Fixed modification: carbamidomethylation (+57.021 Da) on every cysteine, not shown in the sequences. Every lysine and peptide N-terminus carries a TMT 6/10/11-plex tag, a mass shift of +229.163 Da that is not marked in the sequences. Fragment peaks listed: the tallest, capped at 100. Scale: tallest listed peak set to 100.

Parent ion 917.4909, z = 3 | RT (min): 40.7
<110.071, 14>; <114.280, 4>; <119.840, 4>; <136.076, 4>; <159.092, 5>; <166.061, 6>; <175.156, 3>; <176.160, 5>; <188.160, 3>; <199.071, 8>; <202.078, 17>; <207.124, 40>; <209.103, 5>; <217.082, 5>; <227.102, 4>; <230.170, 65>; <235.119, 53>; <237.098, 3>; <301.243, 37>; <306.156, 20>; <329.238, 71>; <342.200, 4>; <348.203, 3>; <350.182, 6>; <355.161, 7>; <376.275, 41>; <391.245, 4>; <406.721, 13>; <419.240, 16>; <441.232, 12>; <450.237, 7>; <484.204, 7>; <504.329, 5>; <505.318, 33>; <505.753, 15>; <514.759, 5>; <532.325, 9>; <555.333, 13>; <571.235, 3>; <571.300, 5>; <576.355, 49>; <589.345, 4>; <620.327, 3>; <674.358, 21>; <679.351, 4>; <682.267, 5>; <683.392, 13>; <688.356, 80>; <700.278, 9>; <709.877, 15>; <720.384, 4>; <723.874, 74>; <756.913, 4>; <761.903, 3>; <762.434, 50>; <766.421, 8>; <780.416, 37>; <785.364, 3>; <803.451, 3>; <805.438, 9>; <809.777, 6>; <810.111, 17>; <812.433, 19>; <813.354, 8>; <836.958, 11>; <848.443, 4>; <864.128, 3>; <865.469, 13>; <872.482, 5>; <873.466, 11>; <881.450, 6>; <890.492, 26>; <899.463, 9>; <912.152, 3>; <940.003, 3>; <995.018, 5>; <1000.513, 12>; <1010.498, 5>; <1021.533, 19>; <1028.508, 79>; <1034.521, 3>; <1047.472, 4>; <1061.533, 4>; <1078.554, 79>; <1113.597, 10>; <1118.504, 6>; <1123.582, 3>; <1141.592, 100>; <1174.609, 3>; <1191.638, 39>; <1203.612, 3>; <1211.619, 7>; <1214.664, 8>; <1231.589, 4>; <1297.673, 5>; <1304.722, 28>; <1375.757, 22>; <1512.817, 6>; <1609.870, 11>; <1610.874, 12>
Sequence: VPEQESELPHALLGMQWAEK
Confidence in the match: 0.99
Modifications: only the fixed ones | Theoretical neutral mass: 2749.4515 Da | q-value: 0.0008 | Measured neutral mass: 2749.451 Da | Stretches of unproven order: P2-E3
Fragment matches: 110.071 [immonium H] | 159.092 [immonium W] | 199.071 [ES-H2O internal] | 207.124 [PH-CO internal] | 209.103 [HA internal] | 217.082 [ES internal] | 227.102 [PE internal] | 230.170 [cleaved tag] | 235.119 [PH internal] | 301.243 [a1] | 306.156 [PHA internal] | 329.238 [b1] | 348.203 [LPH internal] | 355.161 [PEQ internal] | 376.275 [y1] | 419.240 [LPHA internal] | 484.204 [PEQE internal] | 505.318 [y2] | 532.325 [PHALL internal] | 555.333 [b3] | 571.235 [PEQES internal] | 576.355 [y3] | 589.345 [PHALLG internal] | 679.351 [b10-H2O++] | 683.392 [b4] | 688.356 [b10++] | 700.278 [PEQESE internal] | 723.874 [b11++] | 756.913 [y11++] | 762.434 [y4] | 780.416 [b12++] | 805.438 [y12++] | 812.433 [b5] | 836.958 [b13++] | 865.469 [b14++] | 872.482 [y5-H2O] | 873.466 [y5-NH3] | 881.450 [b6-H2O] | 890.492 [y5] | 899.463 [b6] | 995.018 [b16++] | 1000.513 [a7] | 1010.498 [b7-H2O] | 1021.533 [y6] | 1028.508 [b7] | 1061.533 [y7-NH3] | 1078.554 [y7] | 1113.597 [a8] | 1123.582 [b18++] | 1141.592 [b8] | 1174.609 [y8-NH3] | 1191.638 [y8] | 1211.619 [y19++] | 1304.722 [y9] | 1375.757 [y10] | 1512.817 [y11] | 1609.870 [y12] | 1610.874 [y12 M+1]

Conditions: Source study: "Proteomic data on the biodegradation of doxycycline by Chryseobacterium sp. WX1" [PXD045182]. The sample derives from Chryseobacterium sp. P567. Conditions of this sample: strain: WX1; material: cells; time: 24 h; medium: doxycycline degradation medium. Proteins were subjected to digestion with trypsin. MS2 spectra: HCD, acquired on Orbitrap Exploris 480.